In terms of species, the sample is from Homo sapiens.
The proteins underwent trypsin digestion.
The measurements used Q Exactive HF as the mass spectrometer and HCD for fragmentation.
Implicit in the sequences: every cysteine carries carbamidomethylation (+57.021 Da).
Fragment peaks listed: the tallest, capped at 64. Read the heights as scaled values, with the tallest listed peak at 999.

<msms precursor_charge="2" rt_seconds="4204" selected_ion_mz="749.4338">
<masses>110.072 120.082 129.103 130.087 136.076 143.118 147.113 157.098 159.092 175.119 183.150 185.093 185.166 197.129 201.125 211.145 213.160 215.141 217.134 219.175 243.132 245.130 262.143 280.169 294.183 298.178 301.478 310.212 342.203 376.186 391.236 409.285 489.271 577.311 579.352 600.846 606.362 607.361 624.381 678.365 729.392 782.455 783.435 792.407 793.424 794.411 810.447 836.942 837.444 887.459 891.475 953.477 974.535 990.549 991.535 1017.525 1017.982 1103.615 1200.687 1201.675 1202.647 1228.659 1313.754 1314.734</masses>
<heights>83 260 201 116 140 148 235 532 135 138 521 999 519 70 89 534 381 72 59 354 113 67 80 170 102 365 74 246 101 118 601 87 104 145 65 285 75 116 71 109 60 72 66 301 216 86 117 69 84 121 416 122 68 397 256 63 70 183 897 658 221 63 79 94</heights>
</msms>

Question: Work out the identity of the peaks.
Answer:
  120.08 imm(F)
  129.10 y1-H2O+
  130.09 y1-NH3+
  147.11 y1+
  157.10 a2+
  159.09 imm(W)
  183.15 internal-PL-CO
  185.09 b2+
  185.17 internal-LV-CO
  211.15 internal-PL
  213.16 internal-LV
  217.13 internal-PF-CO
  245.13 internal-PF
  280.17 b3-H2O+
  294.18 y2+
  298.18 b3+
  310.21 internal-PLV
  391.24 y3+
  409.29 internal-PLVV
  577.31 y4+
  600.85 y10++
  678.37 y5+
  792.41 y6+
  891.48 y7+
  990.55 y8+
  1200.69 y10+
  1313.75 y11+

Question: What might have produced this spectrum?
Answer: SPLPLVVNTWPFK (confidence 99%)

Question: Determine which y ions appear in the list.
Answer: y1, y2, y3, y4, y5, y6, y7, y8, y10 and y11.